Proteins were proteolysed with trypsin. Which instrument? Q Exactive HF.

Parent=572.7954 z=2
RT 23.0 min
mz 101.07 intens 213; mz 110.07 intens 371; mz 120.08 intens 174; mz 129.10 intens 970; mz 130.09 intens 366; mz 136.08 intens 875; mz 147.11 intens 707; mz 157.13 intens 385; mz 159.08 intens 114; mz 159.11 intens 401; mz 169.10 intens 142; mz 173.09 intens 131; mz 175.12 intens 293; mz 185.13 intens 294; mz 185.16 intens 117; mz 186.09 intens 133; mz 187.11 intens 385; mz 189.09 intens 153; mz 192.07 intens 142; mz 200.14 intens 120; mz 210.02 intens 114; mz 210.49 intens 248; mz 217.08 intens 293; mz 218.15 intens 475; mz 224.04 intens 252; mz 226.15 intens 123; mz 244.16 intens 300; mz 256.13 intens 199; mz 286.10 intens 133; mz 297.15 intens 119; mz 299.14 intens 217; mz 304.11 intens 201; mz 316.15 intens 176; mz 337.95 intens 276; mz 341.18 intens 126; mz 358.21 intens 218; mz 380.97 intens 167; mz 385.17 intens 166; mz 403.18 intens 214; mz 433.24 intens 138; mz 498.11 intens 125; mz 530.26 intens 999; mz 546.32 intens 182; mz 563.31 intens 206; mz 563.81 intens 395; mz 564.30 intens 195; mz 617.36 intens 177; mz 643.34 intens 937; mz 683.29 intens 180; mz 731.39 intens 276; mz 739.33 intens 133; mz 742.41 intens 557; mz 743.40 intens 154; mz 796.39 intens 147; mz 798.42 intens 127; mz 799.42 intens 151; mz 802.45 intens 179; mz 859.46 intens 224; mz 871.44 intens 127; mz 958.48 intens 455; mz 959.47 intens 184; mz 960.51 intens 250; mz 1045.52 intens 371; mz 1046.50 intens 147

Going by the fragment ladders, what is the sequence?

Taking the precursor at m/z 572.7954 with its charge of 2+, we get a neutral mass of 1143.576 Da.

y ladder (C-terminus first), start = water + proton (19.018):
y1 147.11: +128.09 = K
y2 244.16: +97.05 = P
y3 358.21: +114.05 = N
y5 530.26: +172.05 = perhaps D + G (order unknown)
y6 643.34: +113.08 = L/I
y7 742.41: +99.07 = V
y9 958.48: +216.07 = perhaps D + T, or E + S (order unknown)
y10 1045.52: +87.04 = S
Subtract the last y ion from the whole peptide (MH+): 99.06 = V

b ladder (N-terminus first), start = proton (1.007):
b2 187.11: +186.10 = perhaps S + V (order unknown)
b4 403.18: +216.07 = perhaps D + T, or E + S (order unknown)

Reading, N- to C-terminus: VS{216.07}VL{172.05}NPK (unresolved stretches are given as masses). Read L as L or I.

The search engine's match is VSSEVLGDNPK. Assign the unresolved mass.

SE weighs 216.075, for the gap of 216.07.
GD weighs 172.048, for the gap of 172.05.
The whole peptide comes to 1143.577 Da, against 1143.576 measured.

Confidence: near certain
Explained peaks: 129.10 y(1)-H2O+ | 130.09 y(1)-NH3+ | 147.11 y(1)+ | 159.11 a(2)+ | 169.10 b(2)-H2O+ | 187.11 b(2)+ | 226.15 y(2)-H2O+ | 244.16 y(2)+ | 256.13 b(3)-H2O+ | 286.10 SSE-H2O internal | 304.11 SSE internal | 316.15 SEV internal | 341.18 y(3)-NH3+ | 358.21 y(3)+ | 385.17 b(4)-H2O+ | 403.18 b(4)+ | 530.26 y(5)+ | 643.34 y(6)+ | 742.41 y(7)+ | 958.48 y(9)+ | 1045.52 y(10)+
Further peaks fit a co-eluting peptide: LATGANALNTAK (2+), giving 185.13 b(2)+ | 218.15 y(2)+ | 433.24 y(4)+ | 546.32 y(5)+ | 617.36 y(6)+ | 859.46 y(9)+ | 960.51 y(10)+